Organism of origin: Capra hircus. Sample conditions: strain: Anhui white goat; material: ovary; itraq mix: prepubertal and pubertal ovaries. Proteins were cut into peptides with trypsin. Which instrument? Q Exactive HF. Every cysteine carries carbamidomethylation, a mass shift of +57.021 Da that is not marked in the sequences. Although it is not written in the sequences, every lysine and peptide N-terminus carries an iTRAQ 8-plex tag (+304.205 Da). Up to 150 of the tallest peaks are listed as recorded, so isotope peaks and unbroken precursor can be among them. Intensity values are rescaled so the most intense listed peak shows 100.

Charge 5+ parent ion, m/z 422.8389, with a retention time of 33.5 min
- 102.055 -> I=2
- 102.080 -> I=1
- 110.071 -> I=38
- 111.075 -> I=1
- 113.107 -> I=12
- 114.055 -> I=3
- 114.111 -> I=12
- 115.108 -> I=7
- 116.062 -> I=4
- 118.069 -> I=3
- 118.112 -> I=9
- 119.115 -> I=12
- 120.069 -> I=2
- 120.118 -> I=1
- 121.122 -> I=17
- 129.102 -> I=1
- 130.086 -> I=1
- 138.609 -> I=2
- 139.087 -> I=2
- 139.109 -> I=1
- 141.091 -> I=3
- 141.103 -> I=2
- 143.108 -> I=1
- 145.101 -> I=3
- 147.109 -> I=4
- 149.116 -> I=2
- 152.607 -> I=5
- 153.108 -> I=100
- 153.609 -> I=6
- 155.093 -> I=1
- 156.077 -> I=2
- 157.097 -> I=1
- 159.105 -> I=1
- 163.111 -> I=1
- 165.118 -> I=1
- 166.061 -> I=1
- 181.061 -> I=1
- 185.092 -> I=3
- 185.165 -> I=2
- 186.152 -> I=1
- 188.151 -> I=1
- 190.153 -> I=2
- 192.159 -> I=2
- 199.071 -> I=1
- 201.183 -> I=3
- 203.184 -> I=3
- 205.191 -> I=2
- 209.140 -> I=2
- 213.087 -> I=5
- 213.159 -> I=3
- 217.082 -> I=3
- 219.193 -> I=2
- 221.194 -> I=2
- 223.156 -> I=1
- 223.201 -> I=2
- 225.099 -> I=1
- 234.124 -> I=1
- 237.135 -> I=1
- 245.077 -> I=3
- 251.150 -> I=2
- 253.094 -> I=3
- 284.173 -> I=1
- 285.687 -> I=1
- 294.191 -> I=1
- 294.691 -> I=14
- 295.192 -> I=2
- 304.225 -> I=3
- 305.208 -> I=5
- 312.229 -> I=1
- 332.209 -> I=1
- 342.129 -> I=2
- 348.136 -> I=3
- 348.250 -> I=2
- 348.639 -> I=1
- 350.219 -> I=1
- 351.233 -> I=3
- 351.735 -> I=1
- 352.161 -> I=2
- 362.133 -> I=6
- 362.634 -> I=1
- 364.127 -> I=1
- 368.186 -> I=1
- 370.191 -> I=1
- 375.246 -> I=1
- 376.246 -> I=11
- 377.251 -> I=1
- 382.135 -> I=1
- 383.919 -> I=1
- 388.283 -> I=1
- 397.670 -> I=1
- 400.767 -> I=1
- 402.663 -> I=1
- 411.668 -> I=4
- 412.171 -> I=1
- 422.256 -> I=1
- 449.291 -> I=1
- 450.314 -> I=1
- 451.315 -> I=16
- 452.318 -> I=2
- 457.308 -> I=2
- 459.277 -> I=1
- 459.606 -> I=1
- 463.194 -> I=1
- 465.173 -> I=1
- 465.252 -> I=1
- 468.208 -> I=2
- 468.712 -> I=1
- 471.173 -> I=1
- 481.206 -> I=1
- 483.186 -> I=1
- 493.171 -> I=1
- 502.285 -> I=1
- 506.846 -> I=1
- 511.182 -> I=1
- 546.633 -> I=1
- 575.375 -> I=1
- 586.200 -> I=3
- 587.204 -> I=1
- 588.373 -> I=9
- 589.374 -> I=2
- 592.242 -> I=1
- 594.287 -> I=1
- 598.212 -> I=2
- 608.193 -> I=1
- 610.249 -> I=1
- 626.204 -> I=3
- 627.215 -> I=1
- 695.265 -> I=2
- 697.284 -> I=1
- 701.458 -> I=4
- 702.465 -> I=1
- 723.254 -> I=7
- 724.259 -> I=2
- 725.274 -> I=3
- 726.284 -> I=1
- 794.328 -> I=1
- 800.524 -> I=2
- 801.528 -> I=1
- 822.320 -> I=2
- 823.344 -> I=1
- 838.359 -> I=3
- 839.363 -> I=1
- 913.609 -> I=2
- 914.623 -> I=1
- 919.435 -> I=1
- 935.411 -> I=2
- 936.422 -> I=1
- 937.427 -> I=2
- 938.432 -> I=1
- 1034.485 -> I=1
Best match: APDEEDHVLVLHK, probability 99%
Chemical formula: C80[13C]14H152N24[15N]2O28 | Monoisotopic mass: 2109.1680 Da | Precursor error: -4.7 ppm | Intensity explained: 44% | Backbone bonds with an ion: 9 of 12 | Observed mass: 2109.158 Da | Specificity: one end was not made by the enzyme
Ions assigned:
110.071,Imm-H
121.122,tag reporter
451.315,y(1)
294.691,y(2)++
114.111,tag reporter
113.107,tag reporter
119.115,tag reporter
376.246,b(1)
118.112,tag reporter
588.373,y(2)
115.108,tag reporter
723.254,internal PDEEDH
305.208,y(5)+++
701.458,y(3)
586.200,internal PDEED
351.233,y(3)++
913.609,y(5)
295.192,y(2)++ 13C
800.524,y(4)
724.259,internal PDEEDH 13C
342.129,internal PDE
348.250,a(1)
102.055,Imm-E
589.374,y(2) 13C
452.318,y(1) 13C
352.161,internal DHV
457.308,y(5)++
382.135,internal EDH
400.767,y(4)++
350.219,internal HVL
111.075,Imm-H 13C
546.633,y(11)+++
587.204,internal PDEED 13C
383.919,y(7)+++
120.118,tag reporter
377.251,b(1) 13C
575.375,y(7)++
702.465,y(3) 13C
351.735,y(3)++ 13C
506.846,y(6)++
471.173,internal PDEE
801.528,y(4) 13C
312.229,internal VLV